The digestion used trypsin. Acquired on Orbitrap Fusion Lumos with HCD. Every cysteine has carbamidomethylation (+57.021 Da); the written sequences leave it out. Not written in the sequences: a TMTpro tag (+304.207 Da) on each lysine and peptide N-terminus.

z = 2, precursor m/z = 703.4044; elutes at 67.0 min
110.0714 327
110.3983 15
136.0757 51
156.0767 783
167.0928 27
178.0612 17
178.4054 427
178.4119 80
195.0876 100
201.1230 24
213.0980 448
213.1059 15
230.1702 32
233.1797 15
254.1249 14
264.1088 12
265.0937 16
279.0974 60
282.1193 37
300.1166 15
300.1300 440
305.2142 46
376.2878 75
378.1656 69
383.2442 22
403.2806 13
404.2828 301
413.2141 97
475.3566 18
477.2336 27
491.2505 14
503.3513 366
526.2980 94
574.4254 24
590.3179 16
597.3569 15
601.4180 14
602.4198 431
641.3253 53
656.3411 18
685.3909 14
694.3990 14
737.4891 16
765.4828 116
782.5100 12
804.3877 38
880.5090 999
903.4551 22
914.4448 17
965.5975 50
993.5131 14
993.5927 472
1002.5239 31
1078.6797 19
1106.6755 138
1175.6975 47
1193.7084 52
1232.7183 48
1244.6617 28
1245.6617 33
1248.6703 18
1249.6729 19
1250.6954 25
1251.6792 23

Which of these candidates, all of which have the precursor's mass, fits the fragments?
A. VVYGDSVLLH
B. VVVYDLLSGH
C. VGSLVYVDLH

Result: B, VVVYDLLSGH. Matched fragment ions of the b and y series: 5 for A, 17 for B and 3 for C.

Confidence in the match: very strong, 99%
Peaks accounted for: [(156.0767, "y1"), (213.0980, "y2"), (300.1300, "y3"), (413.2141, "y4"), (526.2980, "y5"), (641.3253, "y6"), (804.3877, "y7"), (903.4551, "y8"), (1002.5239, "y9"), (404.2828, "b1"), (503.3513, "b2"), (602.4198, "b3"), (765.4828, "b4"), (880.5090, "b5"), (993.5927, "b6"), (1106.6755, "b7"), (1193.7084, "b8"), (195.0876, "y2-H2O"), (282.1193, "y3-H2O"), (1175.6975, "b8-H2O"), (1232.7183, "b9-H2O"), (376.2878, "a1"), (475.3566, "a2"), (574.4254, "a3"), (737.4891, "a4"), (965.5975, "a6"), (1078.6797, "a7"), (694.3990, "parent-H2O++"), (201.1230, "internal LS"), (279.0974, "internal YD"), (378.1656, "internal VYD"), (477.2336, "internal VVYD"), (491.2505, "internal VYDL"), (110.0714, "immonium H"), (136.0757, "immonium Y"), (305.2142, "tag ion")]